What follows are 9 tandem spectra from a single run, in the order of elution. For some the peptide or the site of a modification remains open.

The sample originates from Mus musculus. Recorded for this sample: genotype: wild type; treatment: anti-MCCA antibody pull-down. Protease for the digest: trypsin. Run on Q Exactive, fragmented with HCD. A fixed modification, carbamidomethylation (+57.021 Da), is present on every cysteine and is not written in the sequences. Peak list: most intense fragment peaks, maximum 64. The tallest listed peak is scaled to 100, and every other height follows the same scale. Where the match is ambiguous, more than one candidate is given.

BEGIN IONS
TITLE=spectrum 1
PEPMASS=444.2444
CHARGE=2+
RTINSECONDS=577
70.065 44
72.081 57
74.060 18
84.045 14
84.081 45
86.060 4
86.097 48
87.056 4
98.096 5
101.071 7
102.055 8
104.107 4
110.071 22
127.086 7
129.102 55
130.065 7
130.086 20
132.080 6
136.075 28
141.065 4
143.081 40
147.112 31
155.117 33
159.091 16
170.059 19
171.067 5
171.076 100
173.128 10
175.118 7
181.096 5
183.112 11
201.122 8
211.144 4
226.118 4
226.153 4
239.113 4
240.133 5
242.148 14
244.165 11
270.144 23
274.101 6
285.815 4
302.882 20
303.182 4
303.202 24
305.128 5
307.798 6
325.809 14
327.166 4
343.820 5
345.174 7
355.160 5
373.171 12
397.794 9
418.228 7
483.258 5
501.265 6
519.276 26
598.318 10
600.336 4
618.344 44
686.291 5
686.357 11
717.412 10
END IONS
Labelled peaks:
y1 +K: 147.11
y3 +GV: 303.20
y4 +D: 418.23
y5 +T: 519.28
y6 +V: 618.34
y7 +V: 717.41
b2 +(+26)-SG: 171.08
b3 +V: 270.14
y1-H2O: 129.10
y1-NH3: 130.09
y5-H2O: 501.27
y6-H2O: 600.34
a1: 86.06
a2: 143.08
a3: 242.15
int VT-CO: 173.13
int VT-H2O: 183.11
int VT: 201.12
int TDG: 274.10
int VTDG: 373.17
immonium V: 72.08
immonium T: 74.06
immonium K-NH3: 84.08
Possible sequences:
  (+26)-SGVVTDGVK: moderate
Measured neutral mass: 886.474 Da

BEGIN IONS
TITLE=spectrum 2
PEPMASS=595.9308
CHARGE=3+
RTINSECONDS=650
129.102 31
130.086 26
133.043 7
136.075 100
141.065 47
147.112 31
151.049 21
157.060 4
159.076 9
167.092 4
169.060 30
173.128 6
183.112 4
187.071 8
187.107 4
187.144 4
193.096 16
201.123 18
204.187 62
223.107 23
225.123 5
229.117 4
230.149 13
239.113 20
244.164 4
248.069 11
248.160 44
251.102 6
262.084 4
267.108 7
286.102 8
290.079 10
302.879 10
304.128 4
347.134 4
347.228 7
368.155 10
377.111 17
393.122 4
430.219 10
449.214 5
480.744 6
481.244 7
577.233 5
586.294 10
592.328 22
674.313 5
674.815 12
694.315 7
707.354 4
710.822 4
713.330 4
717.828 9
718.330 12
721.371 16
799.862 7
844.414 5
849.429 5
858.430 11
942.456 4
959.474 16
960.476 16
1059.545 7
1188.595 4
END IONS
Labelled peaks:
y1 +K: 147.11
y7: 858.43
y8 +T: 959.47
y12++: 718.33
b2 +SC: 248.07
y1-H2O: 129.10
y1-NH3: 130.09
y8-NH3: 942.46
immonium C(cam): 133.04
immonium Y: 136.08
y8 M+1: 960.48
Possible sequences:
  SCTFDDVTSVNTYFK selected as M+2: weak
Measured neutral mass: 1784.771 Da (M+2 peak)

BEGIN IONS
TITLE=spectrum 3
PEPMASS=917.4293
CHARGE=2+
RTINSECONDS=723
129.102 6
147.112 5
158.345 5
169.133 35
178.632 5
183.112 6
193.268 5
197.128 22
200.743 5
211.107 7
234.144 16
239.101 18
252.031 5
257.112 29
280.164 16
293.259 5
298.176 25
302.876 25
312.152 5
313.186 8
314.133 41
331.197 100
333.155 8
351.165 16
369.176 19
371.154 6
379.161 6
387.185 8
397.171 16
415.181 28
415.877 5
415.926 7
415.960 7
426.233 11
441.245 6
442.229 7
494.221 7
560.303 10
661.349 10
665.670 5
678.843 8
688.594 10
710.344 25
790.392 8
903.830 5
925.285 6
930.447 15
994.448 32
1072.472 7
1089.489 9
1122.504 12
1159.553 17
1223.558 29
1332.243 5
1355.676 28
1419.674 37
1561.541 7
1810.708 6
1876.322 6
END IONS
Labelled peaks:
y1 +K: 147.11
y2 +S: 234.14
y3 +P: 331.20
y5 +TQ: 560.30
y6 +T: 661.35
y7 +E: 790.39
y9 +GM(ox): 994.45
y10 +Q: 1122.50
y11 +T: 1223.56
y13 +PV: 1419.67
y13++: 710.34
b2 +(ac)-VD: 257.11
b3 +G: 314.13
b4 +T: 415.18
y1-H2O: 129.10
y3-H2O: 313.19
y4-H2O: 441.25
y4-NH3: 442.23
y9-CH4SO: 930.45
y11-CH4SO: 1159.55
y13-CH4SO: 1355.68
b2-H2O: 239.10
b4-H2O: 397.17
b5-H2O: 494.22
a4: 387.19
int PV-CO: 169.13
int PV: 197.13
int TPV-H2O: 280.16
int TPV: 298.18
int DGTP: 371.15
int PVTQ: 426.23
Possible sequences:
  (ac)-VDGTPVTQGM(ox)ETTQPSK: strong
Chemical formula: C75H124N20O31S
Measured neutral mass: 1832.844 Da

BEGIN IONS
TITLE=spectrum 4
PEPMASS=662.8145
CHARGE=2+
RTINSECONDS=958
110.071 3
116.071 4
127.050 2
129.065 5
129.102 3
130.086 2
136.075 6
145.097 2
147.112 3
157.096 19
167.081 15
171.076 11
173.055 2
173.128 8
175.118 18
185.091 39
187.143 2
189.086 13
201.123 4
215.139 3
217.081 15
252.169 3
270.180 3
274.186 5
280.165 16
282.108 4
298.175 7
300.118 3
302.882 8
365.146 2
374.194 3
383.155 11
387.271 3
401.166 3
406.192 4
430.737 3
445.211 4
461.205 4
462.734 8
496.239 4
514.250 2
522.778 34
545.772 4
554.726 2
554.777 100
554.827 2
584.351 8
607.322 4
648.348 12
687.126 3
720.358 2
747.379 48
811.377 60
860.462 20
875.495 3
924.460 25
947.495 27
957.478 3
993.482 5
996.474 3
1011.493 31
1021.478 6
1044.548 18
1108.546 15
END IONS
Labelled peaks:
y1 +R: 175.12
y2 +V: 274.19
y3 +I: 387.27
y5 +GM(diox): 607.32
y7 +M(ox)G: 811.38
y7++: 406.19
y8 +I: 924.46
y8++: 462.73
y9 +S: 1011.49
y10 +P: 1108.55
y10++: 554.78
b2 +TD: 217.08
b4 +PS: 401.17
b5 +I: 514.25
y7-CH4SO: 747.38
y7-CH4SO++: 374.19
y8-CH4SO: 860.46
y8-CH4SO++: 430.74
y9-CH4SO: 947.50
y9-H2O: 993.48
y10-CH4SO: 1044.55
y10-CH4SO++: 522.78
y10-H2O++: 545.77
b4-H2O: 383.16
b5-H2O: 496.24
a2: 189.09
int PS-CO: 157.10
int PS-H2O: 167.08
int SI-CO: 173.13
int PS: 185.09
int SI: 201.12
int PSI-H2O: 280.17
int DPS-H2O: 282.11
int PSI: 298.18
int DPS: 300.12
int PSIM(ox): 445.21
Possible sequences:
  TDPSIM(ox)GGM(diox)IVR: strong
Chemical formula: C53H93N15O20S2
From protein: ATP synthase peripheral stalk subunit OSCP, mitochondrial (Atp5po, Q9DB20)
Measured neutral mass: 1323.614 Da

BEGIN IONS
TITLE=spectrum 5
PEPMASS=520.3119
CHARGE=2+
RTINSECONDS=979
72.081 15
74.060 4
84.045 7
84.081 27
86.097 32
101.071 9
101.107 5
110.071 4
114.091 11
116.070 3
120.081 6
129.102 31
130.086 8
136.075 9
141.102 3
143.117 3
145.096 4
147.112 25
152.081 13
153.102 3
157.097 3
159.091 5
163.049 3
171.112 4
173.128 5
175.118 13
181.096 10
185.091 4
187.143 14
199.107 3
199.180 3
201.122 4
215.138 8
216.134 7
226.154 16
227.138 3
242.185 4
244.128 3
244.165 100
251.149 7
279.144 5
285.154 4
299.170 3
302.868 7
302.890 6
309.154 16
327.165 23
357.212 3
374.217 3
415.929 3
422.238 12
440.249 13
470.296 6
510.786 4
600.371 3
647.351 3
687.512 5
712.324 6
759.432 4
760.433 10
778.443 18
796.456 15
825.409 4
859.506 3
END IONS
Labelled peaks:
y1 +K: 147.11
y2 +P: 244.17
y5 +LKD: 600.37
b2 +(ac)-VG: 199.11
b3 +Q: 327.17
b4 +L: 440.25
b7 +LKD: 796.46
y1-H2O: 129.10
y1-NH3: 130.09
y2-H2O: 226.15
y2-NH3: 227.14
b2-H2O: 181.10
b3-H2O: 309.15
b4-H2O: 422.24
b7-H2O: 778.44
a1: 114.09
a2: 171.11
a3: 299.17
int KD-CO: 216.13
int LK: 242.19
int KD: 244.13
int LKD: 357.21
int LLKD: 470.30
immonium V: 72.08
immonium Q-NH3: 84.05
immonium K-NH3: 84.08
immonium L/I: 86.10
immonium Q: 101.07
immonium K: 101.11
Possible sequences:
  (ac)-VGQLLKDPK: strong
Chemical formula: C47H82N12O14
From protein: ATP synthase peripheral stalk subunit OSCP, mitochondrial (Atp5po, Q9DB20)
Measured neutral mass: 1038.609 Da

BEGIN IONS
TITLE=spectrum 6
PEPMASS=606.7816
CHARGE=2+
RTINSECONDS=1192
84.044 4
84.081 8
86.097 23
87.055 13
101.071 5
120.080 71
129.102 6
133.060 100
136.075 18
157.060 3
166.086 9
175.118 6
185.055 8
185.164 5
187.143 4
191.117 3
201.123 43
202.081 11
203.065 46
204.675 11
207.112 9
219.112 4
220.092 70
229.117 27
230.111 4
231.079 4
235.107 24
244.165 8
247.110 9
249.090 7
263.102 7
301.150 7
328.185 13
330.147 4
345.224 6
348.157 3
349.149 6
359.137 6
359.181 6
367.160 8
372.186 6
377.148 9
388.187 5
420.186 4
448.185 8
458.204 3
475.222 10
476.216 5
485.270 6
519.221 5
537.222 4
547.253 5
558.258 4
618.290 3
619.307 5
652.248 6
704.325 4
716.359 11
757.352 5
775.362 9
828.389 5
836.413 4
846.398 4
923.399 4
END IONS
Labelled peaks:
y1 +N: 133.06
y2 +S: 220.09
y3 +F: 367.16
b2 +DI: 229.12
b3 +V: 328.19
b4 +M(ox): 475.22
b6 +TQ: 704.33
b7 +A: 775.36
b8 +A: 846.40
y2-H2O: 202.08
y2-NH3: 203.07
y3-H2O: 349.15
y4-H2O: 420.19
b5-H2O: 558.26
b7-H2O: 757.35
b8-H2O: 828.39
a2: 201.12
int AF-CO: 191.12
int FS-CO: 207.11
int AF: 219.11
int TQ: 230.11
int M(ox)T-H2O: 231.08
int FS: 235.11
int VM(ox): 247.11
int M(ox)T: 249.09
int TQA: 301.15
int VM(ox)T-H2O: 330.15
int VM(ox)T: 348.16
int M(ox)TQ-H2O: 359.14
int TQAA: 372.19
int M(ox)TQ: 377.15
int M(ox)TQA: 448.19
int VM(ox)TQ: 476.22
immonium Q-NH3: 84.04
immonium L/I: 86.10
immonium N: 87.06
immonium Q: 101.07
immonium F: 120.08
Possible sequences:
  DIVM(ox)TQAAFSN: very strong
Chemical formula: C51H81N13O19S
Measured neutral mass: 1211.549 Da

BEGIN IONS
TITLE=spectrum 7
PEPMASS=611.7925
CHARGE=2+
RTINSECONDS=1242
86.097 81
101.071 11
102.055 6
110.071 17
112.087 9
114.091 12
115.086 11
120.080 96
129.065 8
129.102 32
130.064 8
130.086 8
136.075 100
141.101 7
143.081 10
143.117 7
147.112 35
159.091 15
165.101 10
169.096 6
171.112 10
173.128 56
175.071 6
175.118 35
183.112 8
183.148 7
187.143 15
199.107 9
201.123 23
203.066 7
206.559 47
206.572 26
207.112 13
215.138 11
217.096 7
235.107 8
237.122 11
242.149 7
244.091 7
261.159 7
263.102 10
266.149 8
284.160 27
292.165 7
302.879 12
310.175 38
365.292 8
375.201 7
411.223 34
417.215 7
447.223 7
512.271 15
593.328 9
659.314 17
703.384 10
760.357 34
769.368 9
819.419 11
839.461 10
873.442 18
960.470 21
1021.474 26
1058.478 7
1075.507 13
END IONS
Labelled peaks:
y1 +R: 175.12
y5: 659.31
y6 +T: 760.36
y7 +I: 873.44
y8 +S: 960.47
y9 +N(deam): 1075.51
b2 +FN(deam): 263.10
y9-NH3: 1058.48
a2: 235.11
immonium L/I: 86.10
immonium R-NH3: 112.09
immonium F: 120.08
immonium Y: 136.08
Possible sequences:
  FN(deam)SITSAYYR: very strong
Chemical formula: C56H79N13O18
From protein: Ras-related protein Rab-12 (Rab12, P35283)
Measured neutral mass: 1221.570 Da

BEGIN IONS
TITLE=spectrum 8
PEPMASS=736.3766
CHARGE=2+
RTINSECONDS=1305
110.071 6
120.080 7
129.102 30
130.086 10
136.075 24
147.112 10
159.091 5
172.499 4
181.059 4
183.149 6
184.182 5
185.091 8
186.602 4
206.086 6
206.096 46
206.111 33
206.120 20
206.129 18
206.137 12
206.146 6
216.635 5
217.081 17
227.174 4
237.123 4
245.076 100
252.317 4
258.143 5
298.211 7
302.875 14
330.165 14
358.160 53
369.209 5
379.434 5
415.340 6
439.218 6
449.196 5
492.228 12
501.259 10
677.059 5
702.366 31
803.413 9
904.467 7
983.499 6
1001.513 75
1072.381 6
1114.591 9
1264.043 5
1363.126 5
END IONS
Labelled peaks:
y1 +K: 147.11
y4 +SEQ(deam): 492.23
y6 +PI: 702.37
y7 +T: 803.41
y8 +T: 904.47
y9 +P: 1001.51
y9++: 501.26
y10 +L: 1114.59
b2 +DE: 245.08
b3 +I: 358.16
y1-H2O: 129.10
y1-NH3: 130.09
y2-H2O: 258.14
y9-H2O: 983.50
a2: 217.08
a3: 330.17
int IL: 227.17
Possible sequences:
  DEILPTTPISEQ(deam)K: strong
Chemical formula: C64H106N14O25
From protein: Small ribosomal subunit protein uS3 (Rps3, P62908)
Measured neutral mass: 1470.739 Da

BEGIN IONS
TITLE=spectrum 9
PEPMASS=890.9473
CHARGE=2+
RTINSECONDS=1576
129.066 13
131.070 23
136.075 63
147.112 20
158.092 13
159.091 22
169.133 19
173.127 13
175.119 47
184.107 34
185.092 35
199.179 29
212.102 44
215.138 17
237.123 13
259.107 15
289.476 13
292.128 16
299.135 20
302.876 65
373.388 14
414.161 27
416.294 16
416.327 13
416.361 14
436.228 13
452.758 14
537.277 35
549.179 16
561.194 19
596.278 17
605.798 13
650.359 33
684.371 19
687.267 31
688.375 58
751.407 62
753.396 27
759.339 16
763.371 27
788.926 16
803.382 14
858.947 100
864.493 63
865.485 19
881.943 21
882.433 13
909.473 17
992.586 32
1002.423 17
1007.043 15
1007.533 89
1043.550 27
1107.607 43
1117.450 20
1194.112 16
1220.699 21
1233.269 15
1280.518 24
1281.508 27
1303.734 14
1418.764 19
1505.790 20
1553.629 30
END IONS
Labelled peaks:
y1 +R: 175.12
y3 +FN: 436.23
y4 +T: 537.28
y5 +L: 650.36
y6 +T: 751.41
y7 +L: 864.49
y8 +K: 992.59
y9 +D: 1107.61
y10 +I: 1220.70
y11++ +M(ox): 684.37
b2 +(+26)-NA: 212.10
b3 +S: 299.14
b4 +D: 414.16
b5 +M(ox): 561.19
y1-NH3: 158.09
y11-CH4SO: 1303.73
y12-CH4SO: 1418.76
y13-CH4SO: 1505.79
a2: 184.11
p-CH4SO++: 858.95
p-H2O++: 881.94
p-NH3++: 882.43
Possible sequences:
  (+26)-NASDM(ox)IDKLTLTFNR: strong
From protein: ATP synthase F(1) complex subunit gamma, mitochondrial (Atp5f1c, Q91VR2)
Measured neutral mass: 1779.880 Da